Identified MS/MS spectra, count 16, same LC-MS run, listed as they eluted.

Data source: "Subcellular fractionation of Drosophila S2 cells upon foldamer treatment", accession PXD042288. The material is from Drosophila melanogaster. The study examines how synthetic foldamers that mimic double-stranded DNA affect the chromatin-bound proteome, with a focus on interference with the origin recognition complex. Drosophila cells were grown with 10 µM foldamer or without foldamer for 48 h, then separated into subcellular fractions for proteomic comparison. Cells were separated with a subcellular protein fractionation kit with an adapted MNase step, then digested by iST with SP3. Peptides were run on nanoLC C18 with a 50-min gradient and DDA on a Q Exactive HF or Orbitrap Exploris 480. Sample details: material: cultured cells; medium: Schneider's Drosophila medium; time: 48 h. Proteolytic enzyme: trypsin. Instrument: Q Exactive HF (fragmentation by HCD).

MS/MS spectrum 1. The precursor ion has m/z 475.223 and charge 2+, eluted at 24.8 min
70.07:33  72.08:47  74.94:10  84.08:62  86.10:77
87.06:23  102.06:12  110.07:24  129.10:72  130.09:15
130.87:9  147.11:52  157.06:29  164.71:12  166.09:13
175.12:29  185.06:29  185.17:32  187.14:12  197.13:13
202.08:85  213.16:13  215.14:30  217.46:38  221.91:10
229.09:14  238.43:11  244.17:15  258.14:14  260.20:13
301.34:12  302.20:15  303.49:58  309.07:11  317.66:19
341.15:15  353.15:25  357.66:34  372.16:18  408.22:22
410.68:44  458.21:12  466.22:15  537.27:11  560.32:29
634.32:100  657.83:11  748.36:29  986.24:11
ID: SNNPENFK (firm, 99%)
PTMs: none
Protein: Golgi-localized, gamma-adaptin ear containing, ARF binding protein (Gga, Q9W329)
Protein positions: 172-179
Interpreted peaks: 70.07 is P immonium, 84.08 is K-NH3 immonium, 87.06 is N immonium, 102.06 is E immonium, 129.10 is y(1)-H2O, 130.09 is y(1)-NH3, 147.11 is y(1), 185.06 is b(2)-NH3, 202.08 is b(2), 317.66 is y(5)(2+), 341.15 is internal-NPE, 408.22 is y(3), 466.22 is p-H2O(2+), 537.27 is y(4), 634.32 is y(5), 748.36 is y(6)

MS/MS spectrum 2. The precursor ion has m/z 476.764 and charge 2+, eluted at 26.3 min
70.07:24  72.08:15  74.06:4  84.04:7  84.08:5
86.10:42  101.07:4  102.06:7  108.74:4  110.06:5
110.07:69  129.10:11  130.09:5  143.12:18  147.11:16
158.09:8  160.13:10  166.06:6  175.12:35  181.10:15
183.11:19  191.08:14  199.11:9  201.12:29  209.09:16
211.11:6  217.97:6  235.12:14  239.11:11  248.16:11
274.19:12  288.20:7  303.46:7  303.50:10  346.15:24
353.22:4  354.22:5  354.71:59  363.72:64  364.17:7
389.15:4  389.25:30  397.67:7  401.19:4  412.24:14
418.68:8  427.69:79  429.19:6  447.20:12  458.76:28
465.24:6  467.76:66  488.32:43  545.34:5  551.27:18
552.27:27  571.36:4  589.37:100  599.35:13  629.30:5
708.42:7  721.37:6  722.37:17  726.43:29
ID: EPHTVTLR (firm, 99%)
PTMs: none
Protein: Glycine--tRNA ligase (GlyRS, Q9VUK8)
Protein positions: 712-719
Interpreted peaks: 70.07 is P immonium, 72.08 is V immonium, 74.06 is T immonium, 84.04 is E-H2O immonium, 86.10 is L/I immonium, 102.06 is a(1), 110.07 is H immonium, 158.09 is y(1)-NH3, 175.12 is y(1), 183.11 is internal-TV-H2O, 199.11 is a(2), 201.12 is internal-TV, 209.09 is b(2)-H2O, 235.12 is internal-PH, 239.11 is internal-HT, 288.20 is y(2), 346.15 is b(3)-H2O, 354.71 is y(6)-H2O(2+), 363.72 is y(6)(2+), 364.17 is b(3), 389.25 is y(3), 412.24 is y(7)(2+), 447.20 is b(4)-H2O, 467.76 is p-H2O(2+), 488.32 is y(4), 571.36 is y(5)-H2O, 589.37 is y(5), 708.42 is y(6)-H2O, 726.43 is y(6)

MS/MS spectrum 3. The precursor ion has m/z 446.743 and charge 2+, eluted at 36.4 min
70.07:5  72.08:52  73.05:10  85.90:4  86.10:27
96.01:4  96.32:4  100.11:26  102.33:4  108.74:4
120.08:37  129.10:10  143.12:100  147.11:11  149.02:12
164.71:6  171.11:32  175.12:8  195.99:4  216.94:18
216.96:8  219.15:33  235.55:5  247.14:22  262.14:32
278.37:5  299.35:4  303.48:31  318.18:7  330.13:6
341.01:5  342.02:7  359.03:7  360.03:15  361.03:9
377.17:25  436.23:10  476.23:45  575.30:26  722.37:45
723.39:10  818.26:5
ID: AVFVVDDK (firm, 99%)
PTMs: none
Interpreted peaks: 72.08 is V immonium, 120.08 is F immonium, 129.10 is y(1)-H2O, 143.12 is a(2), 147.11 is y(1), 171.11 is b(2), 219.15 is internal-VF-CO, 247.14 is internal-VF, 262.14 is y(2), 318.18 is b(3), 330.13 is internal-VDD, 377.17 is y(3), 476.23 is y(4), 575.30 is y(5), 722.37 is y(6)

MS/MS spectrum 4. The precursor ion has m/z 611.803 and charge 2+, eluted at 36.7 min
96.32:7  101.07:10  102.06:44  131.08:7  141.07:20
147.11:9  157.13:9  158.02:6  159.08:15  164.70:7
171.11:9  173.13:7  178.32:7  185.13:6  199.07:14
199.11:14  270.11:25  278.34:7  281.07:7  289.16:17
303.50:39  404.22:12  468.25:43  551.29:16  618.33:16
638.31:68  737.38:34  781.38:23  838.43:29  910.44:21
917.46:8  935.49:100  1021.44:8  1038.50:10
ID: ASEPTVSFAADK (firm, 99%)
PTMs: none
Protein: Anon1A4 (Df31, O16043)
Protein positions: 76-87
Interpreted peaks: 102.06 is E immonium, 131.08 is a(2), 141.07 is b(2)-H2O, 147.11 is y(1), 159.08 is b(2), 171.11 is internal-PT-CO, 199.11 is internal-PT, 270.11 is b(3)-H2O, 404.22 is y(4), 468.25 is y(9)(2+), 551.29 is y(5), 638.31 is y(6), 737.38 is y(7), 838.43 is y(8), 935.49 is y(9)

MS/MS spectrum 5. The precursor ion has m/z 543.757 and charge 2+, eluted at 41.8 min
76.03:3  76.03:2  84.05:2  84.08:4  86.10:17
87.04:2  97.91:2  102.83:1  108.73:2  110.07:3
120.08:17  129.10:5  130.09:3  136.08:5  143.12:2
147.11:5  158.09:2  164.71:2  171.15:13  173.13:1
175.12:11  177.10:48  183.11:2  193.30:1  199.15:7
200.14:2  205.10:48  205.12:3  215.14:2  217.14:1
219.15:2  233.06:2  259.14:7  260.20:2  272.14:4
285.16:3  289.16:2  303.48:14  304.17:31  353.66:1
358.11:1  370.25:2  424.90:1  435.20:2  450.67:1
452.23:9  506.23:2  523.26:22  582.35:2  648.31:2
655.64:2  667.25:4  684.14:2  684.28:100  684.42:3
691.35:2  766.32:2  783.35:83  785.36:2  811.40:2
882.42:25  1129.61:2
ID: GFVVC[+58.0055]AYNR (good, 90%)
Protein: 6-phosphogluconate dehydrogenase, decarboxylating (Pgd, P41572)
Protein positions: 27-35
Interpreted peaks: 120.08 is F immonium, 136.08 is Y immonium, 158.09 is y(1)-NH3, 171.15 is internal-VV-CO, 175.12 is y(1), 177.10 is a(2), 199.15 is internal-VV, 205.10 is b(2), 233.06 is internal-C[+58.0055]A, 272.14 is y(2)-NH3, 289.16 is y(2), 304.17 is b(3), 435.20 is y(3)-NH3, 452.23 is y(3), 506.23 is y(4)-NH3, 523.26 is y(4), 667.25 is y(5)-NH3, 684.28 is y(5), 766.32 is y(6)-NH3, 783.35 is y(6), 882.42 is y(7)

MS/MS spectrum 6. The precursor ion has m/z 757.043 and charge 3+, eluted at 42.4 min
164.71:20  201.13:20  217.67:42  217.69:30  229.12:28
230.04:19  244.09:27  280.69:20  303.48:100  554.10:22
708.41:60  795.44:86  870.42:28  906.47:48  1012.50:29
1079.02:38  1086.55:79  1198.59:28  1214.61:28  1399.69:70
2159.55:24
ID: IDEGVDQLGQQYQSPEHVVK (good, 90%)
PTMs: none
Protein: Uridine 5'-monophosphate synthase (r-l, Q01637)
Protein positions: 434-453
Interpreted peaks: 201.13 is a(2), 229.12 is b(2), 244.09 is internal-DQ, 708.41 is y(6), 795.44 is y(7), 870.42 is b(8), 906.47 is y(8)-NH3, 1012.50 is y(18)-NH3(2+), 1086.55 is y(9), 1214.61 is y(10), 1399.69 is y(12)

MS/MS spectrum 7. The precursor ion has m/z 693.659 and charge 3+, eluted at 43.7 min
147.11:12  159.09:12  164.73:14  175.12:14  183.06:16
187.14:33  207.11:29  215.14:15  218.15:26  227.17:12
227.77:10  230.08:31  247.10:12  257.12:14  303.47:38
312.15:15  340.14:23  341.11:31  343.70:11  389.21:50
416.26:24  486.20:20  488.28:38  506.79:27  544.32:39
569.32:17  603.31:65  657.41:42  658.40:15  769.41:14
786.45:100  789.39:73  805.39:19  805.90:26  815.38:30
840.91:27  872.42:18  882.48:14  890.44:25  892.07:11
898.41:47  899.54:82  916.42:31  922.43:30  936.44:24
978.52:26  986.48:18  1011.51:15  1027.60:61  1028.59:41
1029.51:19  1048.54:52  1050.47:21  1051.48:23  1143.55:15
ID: TLEHNGYTLNM(+15.99)WDVGGQK (firm, 99%)
PTMs: oxidation on M11
Protein: ADP-ribosylation factor-like protein 2 (Arl2, Q06849)
Protein positions: 54-71
Interpreted peaks: 147.11 is y(1), 159.09 is W immonium, 187.14 is a(2), 215.14 is b(2), 389.21 is y(4), 488.28 is y(5), 603.31 is y(6), 789.39 is y(7), 815.38 is b(7), 898.41 is b(8)-H2O, 916.42 is b(8), 1029.51 is b(9), 1050.47 is y(9), 1051.48 is y(9) isotope, 1143.55 is b(10)

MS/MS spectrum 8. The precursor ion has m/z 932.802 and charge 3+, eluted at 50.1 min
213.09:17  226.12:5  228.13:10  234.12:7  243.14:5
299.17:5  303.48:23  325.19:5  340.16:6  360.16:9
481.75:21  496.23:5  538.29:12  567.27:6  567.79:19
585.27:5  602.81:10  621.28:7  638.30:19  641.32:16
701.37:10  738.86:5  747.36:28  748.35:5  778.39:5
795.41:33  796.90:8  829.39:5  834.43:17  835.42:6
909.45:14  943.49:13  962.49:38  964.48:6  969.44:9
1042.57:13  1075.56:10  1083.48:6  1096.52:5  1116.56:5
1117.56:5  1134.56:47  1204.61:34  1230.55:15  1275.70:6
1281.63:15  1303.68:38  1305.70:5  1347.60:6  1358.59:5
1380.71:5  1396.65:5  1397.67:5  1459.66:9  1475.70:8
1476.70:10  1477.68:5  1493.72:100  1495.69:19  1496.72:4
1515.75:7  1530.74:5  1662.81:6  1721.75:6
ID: NFPHAAPVQLEVPDFPQNPQQGTHK (firm, 99%)
PTMs: none
Protein: Probable glutamine--tRNA ligase (GlnRS, Q9Y105)
Protein positions: 584-608
Interpreted peaks: 213.09 is internal-PD, 226.12 is internal-PQ, 228.13 is internal-VQ, 234.12 is a(2), 243.14 is internal-LE, 325.19 is internal-PVQ, 340.16 is internal-PQN, 360.16 is internal-PDF, 481.75 is b(9)(2+), 496.23 is b(4), 538.29 is b(10)(2+), 567.27 is b(5), 567.79 is y(10)(2+), 585.27 is internal-PDFPQ, 602.81 is b(11)(2+), 621.28 is b(6)-NH3, 638.30 is b(6), 641.32 is y(11)(2+), 747.36 is y(13)(2+), 778.39 is y(7)-NH3, 795.41 is y(7), 796.90 is y(14)(2+), 834.43 is b(8), 909.45 is y(8), 962.49 is b(9), 1075.56 is b(10), 1116.56 is y(10)-H2O, 1117.56 is y(10)-H2O isotope, 1134.56 is y(10), 1204.61 is b(11), 1281.63 is y(11), 1303.68 is b(12), 1396.65 is y(12), 1475.70 is y(13)-H2O, 1476.70 is y(13)-NH3, 1493.72 is y(13), 1515.75 is b(14), 1662.81 is b(15)

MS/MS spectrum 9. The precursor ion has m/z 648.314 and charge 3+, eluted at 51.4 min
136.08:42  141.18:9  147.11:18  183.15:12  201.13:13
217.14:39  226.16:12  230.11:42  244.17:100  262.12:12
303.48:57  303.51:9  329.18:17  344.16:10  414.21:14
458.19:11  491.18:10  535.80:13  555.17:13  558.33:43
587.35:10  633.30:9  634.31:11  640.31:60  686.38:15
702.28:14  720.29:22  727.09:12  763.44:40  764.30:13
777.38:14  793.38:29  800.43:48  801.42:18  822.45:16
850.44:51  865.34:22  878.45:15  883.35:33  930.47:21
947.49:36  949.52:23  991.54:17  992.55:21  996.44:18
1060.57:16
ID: TQVTC[+58.0055]EYLFNQGSAVPK (good, 90%)
Interpreted peaks: 136.08 is Y immonium, 147.11 is y(1), 201.13 is internal-VT, 226.16 is y(2)-H2O, 230.11 is b(2), 244.17 is y(2), 262.12 is internal-FN, 329.18 is b(3), 344.16 is internal-QGSA, 491.18 is internal-VTC[+58.0055]E, 558.33 is y(6), 686.38 is y(7), 702.28 is b(6)-H2O, 720.29 is b(6), 800.43 is y(8), 865.34 is b(7)-H2O, 883.35 is b(7), 930.47 is y(9)-NH3, 947.49 is y(9), 996.44 is b(8), 1060.57 is y(10)

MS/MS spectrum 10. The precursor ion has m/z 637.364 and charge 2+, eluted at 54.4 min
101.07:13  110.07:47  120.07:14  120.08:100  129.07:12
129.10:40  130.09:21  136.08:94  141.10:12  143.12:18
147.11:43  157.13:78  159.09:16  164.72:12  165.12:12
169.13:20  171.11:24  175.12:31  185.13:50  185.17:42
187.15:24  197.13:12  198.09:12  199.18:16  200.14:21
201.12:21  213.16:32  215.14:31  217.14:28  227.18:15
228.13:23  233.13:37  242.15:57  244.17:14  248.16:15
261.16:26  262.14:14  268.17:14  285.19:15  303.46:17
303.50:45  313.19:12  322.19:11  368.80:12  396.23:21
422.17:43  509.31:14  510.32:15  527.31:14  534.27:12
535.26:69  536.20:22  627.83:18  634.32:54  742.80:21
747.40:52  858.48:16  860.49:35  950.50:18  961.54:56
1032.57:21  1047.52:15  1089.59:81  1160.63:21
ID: LAGATLLVLC[+58.0055]NK (good, 90%)
Protein: ADP-ribosylation factor-like protein 2 (Arl2, Q06849)
Protein positions: 115-126
Interpreted peaks: 101.07 is internal-AG-CO, 129.07 is internal-AG, 129.10 is y(1)-H2O, 130.09 is y(1)-NH3, 147.11 is y(1), 157.13 is a(2), 185.13 is b(2), 185.17 is internal-LV-CO, 187.15 is internal-TL-CO, 197.13 is internal-TL-H2O, 199.18 is internal-LL-CO, 213.16 is internal-LV, 215.14 is internal-TL, 227.18 is internal-LL, 242.15 is b(3), 261.16 is y(2), 285.19 is a(4), 313.19 is b(4), 396.23 is b(5)-H2O, 422.17 is y(3), 509.31 is b(6)-H2O, 527.31 is b(6), 535.26 is y(4), 634.32 is y(5), 747.40 is y(6), 860.49 is y(7), 961.54 is y(8), 1032.57 is y(9), 1089.59 is y(10), 1160.63 is y(11)

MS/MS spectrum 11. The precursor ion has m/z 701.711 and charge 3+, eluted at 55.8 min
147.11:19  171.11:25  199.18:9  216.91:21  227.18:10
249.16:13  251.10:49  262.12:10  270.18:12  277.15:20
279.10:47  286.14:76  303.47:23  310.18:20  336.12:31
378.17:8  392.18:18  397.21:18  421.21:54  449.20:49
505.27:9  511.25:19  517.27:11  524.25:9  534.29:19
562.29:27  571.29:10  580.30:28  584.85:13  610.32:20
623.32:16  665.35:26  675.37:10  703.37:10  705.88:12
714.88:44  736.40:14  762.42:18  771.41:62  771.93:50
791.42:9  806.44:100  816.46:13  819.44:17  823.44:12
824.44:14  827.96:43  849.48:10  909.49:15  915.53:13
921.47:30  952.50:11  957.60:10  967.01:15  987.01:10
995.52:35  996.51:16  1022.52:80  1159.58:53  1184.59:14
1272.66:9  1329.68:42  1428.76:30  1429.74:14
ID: LGDYLIVGLHTDPVVNSYK (firm, 99%)
PTMs: none
Protein: ethanolamine-phosphate cytidylyltransferase (Pect, Q9VK25)
Protein positions: 250-268
Interpreted peaks: 147.11 is y(1), 171.11 is b(2), 199.18 is internal-LI-CO, 227.18 is internal-LI, 249.16 is internal-YL-CO, 251.10 is internal-SY, 270.18 is internal-IVG, 277.15 is internal-YL, 279.10 is internal-DY, 286.14 is b(3), 310.18 is y(2), 336.12 is internal-GDY, 392.18 is internal-DYL, 397.21 is y(3), 421.21 is a(4), 449.20 is b(4), 505.27 is internal-DYLI, 511.25 is y(4), 534.29 is a(5), 562.29 is b(5), 571.29 is y(10)-H2O(2+), 580.30 is y(10)(2+), 610.32 is y(5), 665.35 is y(12)(2+), 675.37 is b(6), 705.88 is y(13)-H2O(2+), 714.88 is y(13)(2+), 762.42 is y(14)-H2O(2+), 771.41 is y(14)(2+), 806.44 is y(7), 819.44 is y(15)-NH3(2+), 827.96 is y(15)(2+), 909.49 is y(16)(2+), 921.47 is y(8), 967.01 is y(17)(2+), 987.01 is y(18)-NH3(2+), 995.52 is y(18)(2+), 1022.52 is y(9), 1159.58 is y(10), 1272.66 is y(11), 1329.68 is y(12), 1428.76 is y(13)

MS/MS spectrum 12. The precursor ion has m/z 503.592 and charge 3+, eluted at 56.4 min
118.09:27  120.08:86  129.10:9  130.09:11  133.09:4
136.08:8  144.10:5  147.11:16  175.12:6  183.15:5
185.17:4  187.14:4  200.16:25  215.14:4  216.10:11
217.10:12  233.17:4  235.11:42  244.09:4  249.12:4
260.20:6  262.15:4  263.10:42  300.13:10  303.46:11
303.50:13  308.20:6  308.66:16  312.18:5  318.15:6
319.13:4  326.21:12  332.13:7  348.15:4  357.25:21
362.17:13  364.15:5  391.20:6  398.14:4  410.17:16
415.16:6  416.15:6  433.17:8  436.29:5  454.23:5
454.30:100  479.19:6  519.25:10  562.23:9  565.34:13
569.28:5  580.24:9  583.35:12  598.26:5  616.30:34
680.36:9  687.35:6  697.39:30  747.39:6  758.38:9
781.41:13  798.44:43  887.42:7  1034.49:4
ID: FDFSTITNEPPLK (firm, 99%)
PTMs: none
Protein: Inositol-3-phosphate synthase (Inos, O97477)
Protein positions: 514-526
Interpreted peaks: 120.08 is F immonium, 129.10 is y(1)-H2O, 130.09 is y(1)-NH3, 147.11 is y(1), 187.14 is internal-TI-CO, 215.14 is internal-TI, 216.10 is internal-TN, 235.11 is a(2), 244.09 is internal-NE, 260.20 is y(2), 263.10 is b(2), 308.20 is internal-PPL, 357.25 is y(3), 410.17 is b(3), 436.29 is y(4)-H2O, 454.30 is y(4), 479.19 is b(4)-H2O, 565.34 is y(5)-H2O, 580.24 is b(5)-H2O, 583.35 is y(5), 680.36 is y(6)-NH3, 697.39 is y(6), 781.41 is y(7)-NH3, 798.44 is y(7)

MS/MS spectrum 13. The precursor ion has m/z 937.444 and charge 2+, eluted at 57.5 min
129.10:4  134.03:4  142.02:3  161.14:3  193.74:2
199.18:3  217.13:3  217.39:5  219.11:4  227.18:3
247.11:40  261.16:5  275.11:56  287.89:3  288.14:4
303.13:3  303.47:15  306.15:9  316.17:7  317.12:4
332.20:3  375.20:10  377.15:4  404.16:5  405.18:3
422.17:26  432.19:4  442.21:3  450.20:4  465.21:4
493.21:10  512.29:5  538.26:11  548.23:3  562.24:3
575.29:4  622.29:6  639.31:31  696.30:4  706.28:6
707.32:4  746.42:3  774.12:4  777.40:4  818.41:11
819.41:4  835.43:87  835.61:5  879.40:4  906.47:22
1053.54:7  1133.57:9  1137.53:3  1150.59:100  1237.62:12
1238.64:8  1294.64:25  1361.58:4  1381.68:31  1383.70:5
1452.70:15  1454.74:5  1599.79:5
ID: C[+58.0055]IFASGSPFAPVTYNNK (good, 90%)
Interpreted peaks: 129.10 is y(1)-H2O, 134.03 is a(1), 219.11 is internal-FA, 247.11 is a(2), 261.16 is y(2), 275.11 is b(2), 288.14 is internal-FAS-H2O, 306.15 is internal-FAS, 316.17 is internal-PFA, 332.20 is internal-IFA, 375.20 is y(3), 404.16 is b(3)-H2O, 422.17 is b(3), 493.21 is b(4), 512.29 is internal-PFAPV, 538.26 is y(4), 562.24 is b(5)-H2O, 622.29 is y(5)-NH3, 639.31 is y(5), 706.28 is b(7)-H2O, 818.41 is y(7)-NH3, 835.43 is y(7), 906.47 is y(8), 1053.54 is y(9), 1133.57 is y(10)-NH3, 1150.59 is y(10), 1237.62 is y(11), 1294.64 is y(12), 1381.68 is y(13), 1452.70 is y(14), 1599.79 is y(15)

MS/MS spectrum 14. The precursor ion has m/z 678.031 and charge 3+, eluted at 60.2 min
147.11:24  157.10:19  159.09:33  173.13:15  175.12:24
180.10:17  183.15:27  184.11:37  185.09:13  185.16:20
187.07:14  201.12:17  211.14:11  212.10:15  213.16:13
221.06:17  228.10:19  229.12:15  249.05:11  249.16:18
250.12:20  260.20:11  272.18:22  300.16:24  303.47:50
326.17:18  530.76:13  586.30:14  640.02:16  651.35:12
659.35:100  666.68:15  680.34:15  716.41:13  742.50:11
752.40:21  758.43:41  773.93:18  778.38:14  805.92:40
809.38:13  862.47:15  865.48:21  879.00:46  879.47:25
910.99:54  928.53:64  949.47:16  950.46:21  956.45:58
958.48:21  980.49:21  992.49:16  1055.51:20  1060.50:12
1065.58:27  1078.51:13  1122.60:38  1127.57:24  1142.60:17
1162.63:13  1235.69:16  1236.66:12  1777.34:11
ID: NPPIDLM[+15.9949]IGHGIVPIC[+58.0055]IR (good, 90%)
Protein: Importin subunit alpha (Pen, P52295)
Protein positions: 102-119
Interpreted peaks: 175.12 is y(1), 184.11 is a(2), 212.10 is b(2), 326.17 is internal-PID, 640.02 is y(17)(3+), 659.35 is y(5), 758.43 is y(6), 773.93 is y(14)-CH4SO(2+), 805.92 is y(14)(2+), 862.47 is y(15)(2+), 879.00 is y(16)-CH4SO(2+), 910.99 is y(16)(2+), 928.53 is y(8), 949.47 is b(9)-H2O, 950.46 is b(9)-NH3, 1065.58 is y(9), 1122.60 is y(10), 1235.69 is y(11)

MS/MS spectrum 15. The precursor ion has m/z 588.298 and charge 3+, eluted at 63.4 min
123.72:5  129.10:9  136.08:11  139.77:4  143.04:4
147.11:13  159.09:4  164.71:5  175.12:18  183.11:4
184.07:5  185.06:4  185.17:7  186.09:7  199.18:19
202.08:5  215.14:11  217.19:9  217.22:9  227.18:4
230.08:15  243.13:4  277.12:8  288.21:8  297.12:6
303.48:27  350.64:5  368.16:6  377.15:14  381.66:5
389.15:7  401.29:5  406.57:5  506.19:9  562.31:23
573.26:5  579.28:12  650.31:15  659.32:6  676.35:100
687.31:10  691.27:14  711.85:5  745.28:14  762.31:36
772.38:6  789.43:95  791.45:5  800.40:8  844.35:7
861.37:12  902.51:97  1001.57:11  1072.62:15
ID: NDFEGQAVLINC[+58.0055]LLR (good, 90%)
Interpreted peaks: 175.12 is y(1), 186.09 is internal-GQ, 199.18 is internal-LI-CO, 202.08 is a(2), 227.18 is internal-LI, 230.08 is b(2), 277.12 is internal-FE, 288.21 is y(2), 377.15 is b(3), 389.15 is internal-INC[+58.0055], 401.29 is y(3), 506.19 is b(4), 562.31 is y(4), 659.32 is y(5)-NH3, 676.35 is y(5), 691.27 is b(6), 745.28 is b(7)-NH3, 762.31 is b(7), 789.43 is y(6), 844.35 is b(8)-NH3, 861.37 is b(8), 902.51 is y(7), 1001.57 is y(8), 1072.62 is y(9)

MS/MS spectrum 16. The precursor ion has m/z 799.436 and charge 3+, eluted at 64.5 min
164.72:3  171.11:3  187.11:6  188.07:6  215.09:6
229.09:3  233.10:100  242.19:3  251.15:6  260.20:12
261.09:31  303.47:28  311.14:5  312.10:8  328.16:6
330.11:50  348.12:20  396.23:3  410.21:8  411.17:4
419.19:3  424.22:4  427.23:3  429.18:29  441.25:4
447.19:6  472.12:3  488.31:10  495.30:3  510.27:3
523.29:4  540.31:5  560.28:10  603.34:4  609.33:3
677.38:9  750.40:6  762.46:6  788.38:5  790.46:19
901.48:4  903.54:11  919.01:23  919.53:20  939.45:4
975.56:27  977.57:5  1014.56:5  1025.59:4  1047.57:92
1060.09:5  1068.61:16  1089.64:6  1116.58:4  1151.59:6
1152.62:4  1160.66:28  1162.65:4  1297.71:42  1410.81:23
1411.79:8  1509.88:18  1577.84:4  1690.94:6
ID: C[+58.0055]VSVIGNGVVIHLPSLFDEVLK (good, 90%)
Protein: Adenylosuccinate synthetase (Adss, Q9Y0Y2)
Protein positions: 87-108
Interpreted peaks: 171.11 is internal-IG, 187.11 is internal-VS, 229.09 is internal-GNG, 233.10 is a(2), 242.19 is y(2)-H2O, 251.15 is internal-IH, 260.20 is y(2), 261.09 is b(2), 328.16 is internal-GNGV, 330.11 is b(3)-H2O, 348.12 is b(3), 429.18 is b(4)-H2O, 447.19 is b(4), 488.31 is y(4), 560.28 is b(5), 603.34 is y(5), 750.40 is y(6), 919.01 is y(17)(2+), 975.56 is y(18)(2+), 1047.57 is y(9), 1060.09 is y(20)-NH3(2+), 1068.61 is y(20)(2+), 1116.58 is b(21)-H2O(2+), 1160.66 is y(10), 1297.71 is y(11), 1410.81 is y(12), 1509.88 is y(13)